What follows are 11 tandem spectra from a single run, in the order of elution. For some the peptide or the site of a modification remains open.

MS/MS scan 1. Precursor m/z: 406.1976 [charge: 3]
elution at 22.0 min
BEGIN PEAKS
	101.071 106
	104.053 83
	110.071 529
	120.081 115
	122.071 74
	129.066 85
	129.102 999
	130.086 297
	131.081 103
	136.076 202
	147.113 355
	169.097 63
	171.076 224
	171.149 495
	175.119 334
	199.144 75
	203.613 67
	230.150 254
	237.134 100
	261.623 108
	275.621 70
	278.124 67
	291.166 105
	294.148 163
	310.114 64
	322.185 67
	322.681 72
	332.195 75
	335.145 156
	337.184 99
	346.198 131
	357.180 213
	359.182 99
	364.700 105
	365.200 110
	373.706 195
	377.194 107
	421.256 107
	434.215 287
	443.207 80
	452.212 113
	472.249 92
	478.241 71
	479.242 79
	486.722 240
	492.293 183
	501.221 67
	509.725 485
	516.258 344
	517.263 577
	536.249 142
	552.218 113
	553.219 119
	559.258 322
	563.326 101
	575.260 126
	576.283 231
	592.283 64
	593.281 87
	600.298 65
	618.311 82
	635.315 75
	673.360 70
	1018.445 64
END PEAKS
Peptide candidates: {"VVDS(fo)DRPEGSK": 0.85, "other": 0.15}
Modifications: formylation on S4; Observed mass: 1215.571 Da; Order not shown by the fragments: S4-D5, P7-E8, G9-S10
Peak identities:
  129.102 y1-18
  130.086 y1-17
  147.113 y1
  171.149 a2
  199.144 b2
  291.166 y3
  337.184 y6^2
  443.207 y8-18^2
  452.212 y8^2
  509.725 y9^2
  517.263 y5
  559.258 y10^2
  673.360 y6
  1018.445 y9

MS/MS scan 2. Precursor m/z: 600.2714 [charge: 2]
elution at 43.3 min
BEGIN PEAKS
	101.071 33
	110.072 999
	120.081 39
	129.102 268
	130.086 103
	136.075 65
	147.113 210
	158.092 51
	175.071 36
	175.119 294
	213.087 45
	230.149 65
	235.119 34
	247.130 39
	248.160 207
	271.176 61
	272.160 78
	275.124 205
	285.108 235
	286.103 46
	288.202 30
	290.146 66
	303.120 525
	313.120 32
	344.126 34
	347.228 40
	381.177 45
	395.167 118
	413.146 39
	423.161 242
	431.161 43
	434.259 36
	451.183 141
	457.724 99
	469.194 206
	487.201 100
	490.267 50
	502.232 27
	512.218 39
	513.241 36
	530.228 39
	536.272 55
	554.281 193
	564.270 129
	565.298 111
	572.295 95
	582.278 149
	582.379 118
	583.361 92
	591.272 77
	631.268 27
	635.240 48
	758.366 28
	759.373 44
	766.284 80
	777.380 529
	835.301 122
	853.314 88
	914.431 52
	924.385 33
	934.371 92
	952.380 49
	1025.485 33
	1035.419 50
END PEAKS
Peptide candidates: {"(fo)-EQHPDMSVTK": 0.85, "other": 0.15}
Modifications: formylation on the N-terminus; Observed mass: 1198.528 Da; Order not shown by the fragments: E1-Q2, P4-D5
Peak identities:
  101.071 imm Q
  110.072 imm H
  129.102 y1-18
  130.086 y1-17
  147.113 y1
  213.087 internal PD
  230.149 y2-18
  235.119 internal HP
  248.160 y2
  286.103 b2
  344.126 internal PDM
  347.228 y3
  395.167 a3
  423.161 b3
  431.161 internal PDMS
  434.259 y4
  457.724 y8^2
  513.241 y9-17^2
  530.228 internal PDMSV
  565.298 y5
  635.240 b5
  759.373 y7-18
  766.284 b6
  777.380 y7
  835.301 b7-18
  853.314 b7
  914.431 y8
  924.385 a8
  934.371 b8-18
  952.380 b8
  1035.419 b9-18

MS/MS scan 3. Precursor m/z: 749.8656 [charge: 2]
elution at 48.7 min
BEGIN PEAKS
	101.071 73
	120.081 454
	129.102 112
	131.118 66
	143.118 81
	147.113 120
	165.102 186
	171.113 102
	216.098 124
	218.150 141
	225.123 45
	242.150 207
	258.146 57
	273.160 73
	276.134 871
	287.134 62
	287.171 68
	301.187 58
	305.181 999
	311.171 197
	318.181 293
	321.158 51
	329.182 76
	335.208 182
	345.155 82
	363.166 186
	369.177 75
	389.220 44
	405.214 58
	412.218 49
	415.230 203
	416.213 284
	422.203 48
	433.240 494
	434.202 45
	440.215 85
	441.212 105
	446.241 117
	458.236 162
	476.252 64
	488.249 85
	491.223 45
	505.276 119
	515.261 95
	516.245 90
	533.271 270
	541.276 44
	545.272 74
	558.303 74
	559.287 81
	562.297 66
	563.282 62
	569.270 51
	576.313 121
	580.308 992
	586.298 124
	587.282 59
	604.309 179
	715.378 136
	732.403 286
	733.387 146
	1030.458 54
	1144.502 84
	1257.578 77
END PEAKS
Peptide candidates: {"LQINAQNC(cam)VHC(pam)K": 0.40, "other": 0.60}
Observed mass: 1497.717 Da
Peak identities:
  101.071 imm Q
  129.102 y1-18
  147.113 y1
  225.123 b2-17
  242.150 b2
  321.158 y2
  1030.458 y8
  1144.502 y9
  1257.578 y10

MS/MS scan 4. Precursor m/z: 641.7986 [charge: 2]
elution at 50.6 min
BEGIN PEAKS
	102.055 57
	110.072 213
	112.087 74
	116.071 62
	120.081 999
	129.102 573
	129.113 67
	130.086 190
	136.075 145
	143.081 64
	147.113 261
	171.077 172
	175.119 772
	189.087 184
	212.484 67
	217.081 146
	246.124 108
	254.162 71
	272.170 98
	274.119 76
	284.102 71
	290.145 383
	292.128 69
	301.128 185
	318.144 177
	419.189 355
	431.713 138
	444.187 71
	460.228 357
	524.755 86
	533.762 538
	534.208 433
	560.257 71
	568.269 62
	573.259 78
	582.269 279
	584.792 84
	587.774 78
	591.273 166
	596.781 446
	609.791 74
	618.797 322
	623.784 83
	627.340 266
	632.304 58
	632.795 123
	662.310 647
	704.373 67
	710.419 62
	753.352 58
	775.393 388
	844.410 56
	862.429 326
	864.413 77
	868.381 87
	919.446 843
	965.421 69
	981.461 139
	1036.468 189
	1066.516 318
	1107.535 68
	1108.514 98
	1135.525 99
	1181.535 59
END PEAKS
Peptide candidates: {"TS(fo)FGSLKDEDR": 0.90}
Modifications: formylation on S2; From protein: NADH dehydrogenase [ubiquinone] flavoprotein 1, mitochondrial (Ndufv1, Q91YT0); Observed mass: 1281.583 Da; Order not shown by the fragments: none
Peak identities:
  102.055 imm E
  112.087 imm R-17
  120.081 imm F
  129.113 imm R
  175.119 y1
  189.087 a2
  217.081 b2
  274.119 internal FGS-18
  290.145 y2
  292.128 internal FGS
  419.189 y3
  431.713 y7^2
  460.228 y8^2
  524.755 y9-18^2
  533.762 y9^2
  534.208 y4
  582.269 y10-18^2
  591.273 y10^2
  632.795 precursor-18^2
  662.310 y5
  775.393 y6
  844.410 y7-18
  862.429 y7
  864.413 b8
  919.446 y8
  1066.516 y9
  1181.535 y10

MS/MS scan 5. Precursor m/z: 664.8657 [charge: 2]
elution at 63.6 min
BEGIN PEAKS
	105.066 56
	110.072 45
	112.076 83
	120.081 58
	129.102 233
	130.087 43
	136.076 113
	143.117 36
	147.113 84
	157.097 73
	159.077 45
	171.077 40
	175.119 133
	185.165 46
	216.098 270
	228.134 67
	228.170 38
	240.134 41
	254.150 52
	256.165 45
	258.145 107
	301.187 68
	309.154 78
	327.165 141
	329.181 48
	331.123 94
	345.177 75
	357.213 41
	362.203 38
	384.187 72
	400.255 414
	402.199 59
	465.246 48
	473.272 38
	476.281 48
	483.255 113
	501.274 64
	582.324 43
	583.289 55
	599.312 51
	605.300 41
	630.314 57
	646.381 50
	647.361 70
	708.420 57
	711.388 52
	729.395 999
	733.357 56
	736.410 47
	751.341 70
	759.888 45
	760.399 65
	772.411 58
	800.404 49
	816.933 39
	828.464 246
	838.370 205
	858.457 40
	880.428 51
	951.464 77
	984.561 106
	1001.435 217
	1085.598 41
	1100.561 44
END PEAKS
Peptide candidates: {"VGSTK(fo)VPMTPGVK": 0.90}
Modifications: formylation on K5; From protein: Sarcoplasmic/endoplasmic reticulum calcium ATPase 2 (Atp2a2, O55143); Observed mass: 1327.717 Da; Order not shown by the fragments: V1-G2, P7-T9, P10-V12
Peak identities:
  129.102 a2
  130.087 y1-17
  147.113 y1
  157.097 b2
  228.170 y2-18
  240.134 internal TK(fo)-18
  254.150 internal PGV
  256.165 internal K(fo)V
  258.145 internal TK(fo)
  327.165 b4-18
  345.177 b4
  357.213 internal TK(fo)V
  400.255 y4
  402.199 internal GSTK(fo)
  465.246 b9^2
  483.255 b5-18
  582.324 b6-18
  583.289 internal PMTPGV
  711.388 y7-18
  729.395 y7
  828.464 y8
  984.561 y9
  1085.598 y10

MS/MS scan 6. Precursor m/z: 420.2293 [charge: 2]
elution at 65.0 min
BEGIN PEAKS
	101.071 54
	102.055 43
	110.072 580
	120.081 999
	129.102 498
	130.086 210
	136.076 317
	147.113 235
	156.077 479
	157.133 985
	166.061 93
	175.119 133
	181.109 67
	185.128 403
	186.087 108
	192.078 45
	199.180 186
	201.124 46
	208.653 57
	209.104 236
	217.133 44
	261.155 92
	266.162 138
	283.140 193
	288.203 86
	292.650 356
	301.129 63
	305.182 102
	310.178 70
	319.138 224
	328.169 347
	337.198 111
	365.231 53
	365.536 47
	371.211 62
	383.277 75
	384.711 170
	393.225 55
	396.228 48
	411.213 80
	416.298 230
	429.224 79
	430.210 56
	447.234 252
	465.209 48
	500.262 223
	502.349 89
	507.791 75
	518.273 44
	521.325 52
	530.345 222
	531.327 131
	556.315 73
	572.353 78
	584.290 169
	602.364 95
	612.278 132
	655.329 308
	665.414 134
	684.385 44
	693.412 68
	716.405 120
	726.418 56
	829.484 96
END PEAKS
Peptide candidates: {"ALAHKYH": 0.99}
Modifications: none; Observed mass: 838.444 Da; Order not shown by the fragments: none
Peak identities:
  110.072 imm H
  136.076 imm Y
  156.077 y1
  157.133 a2
  181.109 internal AH-28
  185.128 b2
  209.104 internal AH
  266.162 internal HK
  292.650 y4^2
  301.129 y2-18
  319.138 y2
  328.169 y5^2
  337.198 internal AHK
  365.231 a4
  384.711 y6^2
  393.225 b4
  429.224 y3-18
  430.210 y3-17
  447.234 y3
  500.262 internal AHKY
  584.290 y4
  655.329 y5
  684.385 b6

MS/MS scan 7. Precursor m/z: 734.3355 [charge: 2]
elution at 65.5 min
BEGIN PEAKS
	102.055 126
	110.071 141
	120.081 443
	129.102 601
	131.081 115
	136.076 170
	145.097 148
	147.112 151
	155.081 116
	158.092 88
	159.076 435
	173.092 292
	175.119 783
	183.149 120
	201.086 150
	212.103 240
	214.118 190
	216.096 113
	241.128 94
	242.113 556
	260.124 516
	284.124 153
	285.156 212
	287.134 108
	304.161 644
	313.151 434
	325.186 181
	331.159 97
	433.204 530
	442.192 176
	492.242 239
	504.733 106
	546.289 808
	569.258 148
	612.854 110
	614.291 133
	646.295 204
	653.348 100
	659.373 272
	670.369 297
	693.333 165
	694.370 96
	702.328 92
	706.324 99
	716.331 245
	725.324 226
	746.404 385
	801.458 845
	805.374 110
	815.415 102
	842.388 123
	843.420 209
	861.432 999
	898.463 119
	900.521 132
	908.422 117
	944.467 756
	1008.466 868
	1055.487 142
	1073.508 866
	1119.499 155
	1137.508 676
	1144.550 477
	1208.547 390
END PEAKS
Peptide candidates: {"TGTAEM(ox)S(fo)SILEER": 0.85, "other": 0.15}
Modifications: oxidation on M6 and formylation on S7; From protein: ATP synthase F(1) complex subunit alpha, mitochondrial (Atp5f1a, Q03265); Observed mass: 1466.656 Da; Order not shown by the fragments: T1-G2
Peak identities:
  102.055 imm E
  131.081 a2
  145.097 internal TA-28
  155.081 internal TA-18
  158.092 y1-17
  159.076 b2
  173.092 internal TA
  175.119 y1
  201.086 internal AE
  242.113 b3-18
  260.124 b3
  287.134 y2-17
  304.161 y2
  313.151 b4-18
  331.159 b4
  433.204 y3
  442.192 b5-18
  504.733 y8^2
  546.289 y4
  569.258 y9^2
  646.295 y11-18^2
  659.373 y5
  725.324 precursor-18^2
  746.404 y6
  843.420 y7-18
  861.432 y7
  944.467 y8-64
  1008.466 y8
  1073.508 y9-64
  1119.499 y9-18
  1137.508 y9
  1144.550 y10-64
  1208.547 y10

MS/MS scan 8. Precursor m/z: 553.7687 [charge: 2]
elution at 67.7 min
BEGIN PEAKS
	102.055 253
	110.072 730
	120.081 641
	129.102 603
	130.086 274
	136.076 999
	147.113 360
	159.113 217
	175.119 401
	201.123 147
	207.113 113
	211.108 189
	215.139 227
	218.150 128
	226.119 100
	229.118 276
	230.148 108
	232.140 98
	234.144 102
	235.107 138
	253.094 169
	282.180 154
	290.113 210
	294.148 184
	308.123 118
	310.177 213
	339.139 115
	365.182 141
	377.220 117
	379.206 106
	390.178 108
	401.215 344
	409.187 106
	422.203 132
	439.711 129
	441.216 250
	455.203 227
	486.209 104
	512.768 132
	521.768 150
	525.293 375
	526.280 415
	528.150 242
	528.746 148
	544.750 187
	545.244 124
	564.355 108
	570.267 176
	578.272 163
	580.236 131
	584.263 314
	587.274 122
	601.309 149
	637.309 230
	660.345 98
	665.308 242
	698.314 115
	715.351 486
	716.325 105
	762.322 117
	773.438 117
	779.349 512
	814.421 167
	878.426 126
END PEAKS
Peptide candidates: {"(fo)-LSVNSHFM(ox)K": 0.70, "LS(fo)VNSHFM(ox)K": 0.20}
The doubt is over which residue is modified.
From protein: Acyl carrier protein, mitochondrial (Ndufab1, Q9CR21); Observed mass: 1105.523 Da
Peak identities (best match):
  110.072 imm H
  120.081 imm F
  129.102 y1-18
  130.086 y1-17
  147.113 y1
  201.123 a2
  211.108 b2-18
  229.118 b2
  230.148 y2-64
  294.148 y2
  310.177 b3-18
  339.139 internal NSH
  377.220 y3-64
  390.178 y6^2
  439.711 y7^2
  441.216 y3
  486.209 internal NSHF
  521.768 precursor-64^2
  578.272 y4
  601.309 y5-64
  665.308 y5
  715.351 y6-64
  762.322 y6-17
  779.349 y6
  814.421 y7-64
  878.426 y7

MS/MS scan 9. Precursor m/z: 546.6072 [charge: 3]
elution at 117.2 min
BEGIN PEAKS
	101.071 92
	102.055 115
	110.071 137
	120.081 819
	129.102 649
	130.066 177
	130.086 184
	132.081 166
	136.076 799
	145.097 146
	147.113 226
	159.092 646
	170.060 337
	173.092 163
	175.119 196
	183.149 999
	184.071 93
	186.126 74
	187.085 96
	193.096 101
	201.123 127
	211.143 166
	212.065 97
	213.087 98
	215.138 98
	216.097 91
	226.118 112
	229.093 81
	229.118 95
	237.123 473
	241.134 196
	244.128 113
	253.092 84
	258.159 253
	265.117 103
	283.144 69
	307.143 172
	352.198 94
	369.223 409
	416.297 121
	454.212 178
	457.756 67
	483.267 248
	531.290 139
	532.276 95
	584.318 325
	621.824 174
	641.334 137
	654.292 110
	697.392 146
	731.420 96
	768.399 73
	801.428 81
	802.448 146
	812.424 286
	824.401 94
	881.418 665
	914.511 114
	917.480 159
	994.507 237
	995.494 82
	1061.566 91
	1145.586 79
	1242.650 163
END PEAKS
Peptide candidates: {"NNGAGYFLEH(cam)LAFK": 0.35, "other": 0.65}
Observed mass: 1636.800 Da
Peak identities:
  102.055 imm E
  110.071 imm H
  120.081 imm F
  129.102 y1-18
  130.086 y1-17
  136.076 imm Y
  147.113 y1
  212.065 b2-17
  229.093 b2
  457.756 y7^2
  531.290 y8^2
  641.334 y10^2
  801.428 y6
  914.511 y7
  1061.566 y8

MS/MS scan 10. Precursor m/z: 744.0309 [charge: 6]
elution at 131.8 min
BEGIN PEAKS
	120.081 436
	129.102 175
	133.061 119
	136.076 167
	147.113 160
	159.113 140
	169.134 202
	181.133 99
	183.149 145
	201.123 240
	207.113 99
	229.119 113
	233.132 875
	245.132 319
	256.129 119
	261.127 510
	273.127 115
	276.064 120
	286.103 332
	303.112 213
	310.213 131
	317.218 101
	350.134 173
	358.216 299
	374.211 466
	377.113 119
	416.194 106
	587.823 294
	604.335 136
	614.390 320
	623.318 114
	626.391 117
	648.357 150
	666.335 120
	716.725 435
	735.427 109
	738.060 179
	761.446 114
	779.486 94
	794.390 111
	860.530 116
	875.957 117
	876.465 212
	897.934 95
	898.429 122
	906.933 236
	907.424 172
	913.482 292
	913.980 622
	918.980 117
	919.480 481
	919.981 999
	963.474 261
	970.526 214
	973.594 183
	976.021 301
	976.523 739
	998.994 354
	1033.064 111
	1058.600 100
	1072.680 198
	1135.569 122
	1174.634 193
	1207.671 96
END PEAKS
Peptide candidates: {"DC(cam)TPIEYPKPDGQISFDLLSSVALS(fo)GTNHEHDQPAHLTLK": 0.20, "DC(cam)TPIEYPKPDGQISFDLLSSVALSGT(fo)NHEHDQPAHLTLK": 0.10, "other": 0.70}
The doubt is over which residue is modified.
Observed mass: 4458.142 Da
Peak identities (best match):
  120.081 imm F
  129.102 y1-18
  136.076 imm Y
  147.113 y1
  276.064 b2
  377.113 b3
  666.335 y18^3
  779.486 y7
  897.934 y16-18^2
  898.429 y16-17^2
  906.933 y16^2
  963.474 y17^2
  998.994 y18^2
  1135.569 y21^2

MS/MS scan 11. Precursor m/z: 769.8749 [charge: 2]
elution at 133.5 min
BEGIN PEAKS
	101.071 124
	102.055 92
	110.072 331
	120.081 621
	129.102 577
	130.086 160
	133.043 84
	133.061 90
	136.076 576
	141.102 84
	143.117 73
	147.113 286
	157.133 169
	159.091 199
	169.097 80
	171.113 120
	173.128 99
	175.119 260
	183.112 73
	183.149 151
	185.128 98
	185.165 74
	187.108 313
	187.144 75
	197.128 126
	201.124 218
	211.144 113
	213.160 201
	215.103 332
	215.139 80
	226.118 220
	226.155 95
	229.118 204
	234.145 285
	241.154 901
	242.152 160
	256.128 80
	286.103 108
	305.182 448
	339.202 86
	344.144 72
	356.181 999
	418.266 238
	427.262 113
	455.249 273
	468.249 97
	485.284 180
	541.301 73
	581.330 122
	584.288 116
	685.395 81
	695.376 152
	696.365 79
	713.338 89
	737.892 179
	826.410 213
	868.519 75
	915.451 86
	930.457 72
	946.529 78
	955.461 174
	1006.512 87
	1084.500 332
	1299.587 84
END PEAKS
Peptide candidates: {"(fo)-LVDVEEMNYLASK": 0.90}
Modifications: formylation on the N-terminus; From protein: Long-chain-fatty-acid--CoA ligase 1 (Acsl1, P41216); Observed mass: 1537.735 Da; Order not shown by the fragments: L1-V2
Peak identities:
  102.055 imm E
  129.102 y1-18
  130.086 y1-17
  136.076 imm Y
  147.113 y1
  157.133 internal LA-28
  185.128 internal LA
  187.108 internal VD-28
  201.124 internal VE-28
  213.160 a2
  215.103 internal VD
  229.118 internal VE
  234.145 y2
  241.154 b2
  305.182 y3
  344.144 internal DVE
  356.181 b3
  418.266 y4
  455.249 b4
  581.330 y5
  584.288 b5
  695.376 y6
  713.338 b6
  826.410 y7
  955.461 y8
  1084.500 y9

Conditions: The biological source of the sample is Mus musculus. The sample: genotype: wild type; material: heart; extract: integral membrane fraction (carbonate-extracted); time: adult. The enzyme used for digestion was trypsin.